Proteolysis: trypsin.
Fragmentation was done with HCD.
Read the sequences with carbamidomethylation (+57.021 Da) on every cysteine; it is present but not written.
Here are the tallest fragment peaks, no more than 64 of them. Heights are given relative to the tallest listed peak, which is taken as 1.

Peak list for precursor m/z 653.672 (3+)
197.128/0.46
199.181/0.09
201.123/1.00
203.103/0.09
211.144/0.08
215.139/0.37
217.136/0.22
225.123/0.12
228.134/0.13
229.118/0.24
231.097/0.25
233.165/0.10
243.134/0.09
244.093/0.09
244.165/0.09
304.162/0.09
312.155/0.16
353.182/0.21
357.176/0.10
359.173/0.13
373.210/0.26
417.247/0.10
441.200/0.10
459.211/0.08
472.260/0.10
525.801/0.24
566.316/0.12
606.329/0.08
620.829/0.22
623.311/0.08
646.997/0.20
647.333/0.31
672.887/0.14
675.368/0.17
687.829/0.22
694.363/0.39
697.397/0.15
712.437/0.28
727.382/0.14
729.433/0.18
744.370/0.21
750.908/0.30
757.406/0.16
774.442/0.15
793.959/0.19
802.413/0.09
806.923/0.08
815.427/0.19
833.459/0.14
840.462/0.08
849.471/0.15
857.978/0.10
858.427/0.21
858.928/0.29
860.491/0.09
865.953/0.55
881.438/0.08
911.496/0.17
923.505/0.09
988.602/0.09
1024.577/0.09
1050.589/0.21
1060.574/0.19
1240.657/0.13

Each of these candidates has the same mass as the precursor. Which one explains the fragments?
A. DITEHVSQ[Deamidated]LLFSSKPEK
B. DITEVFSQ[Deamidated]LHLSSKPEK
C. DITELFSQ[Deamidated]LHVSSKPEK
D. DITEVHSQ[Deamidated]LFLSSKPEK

C. Matched b and y ions by option: 7 for A, 7 for B, 13 for C and 7 for D.

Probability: 99%
Peak annotations: 201.123 (a2); 229.118 (b2); 312.155 (b3-H2O); 373.210 (y3); 441.200 (b4-H2O); 459.211 (b4); 620.829 (y11^2+); 675.368 (y6); 694.363 (y12^2+); 750.908 (y13^2+); 757.406 (y7-NH3); 774.442 (y7); 806.923 (y14-NH3^2+); 815.427 (y14^2+); 865.953 (y15^2+); 911.496 (y8); 1024.577 (y9); 1240.657 (y11)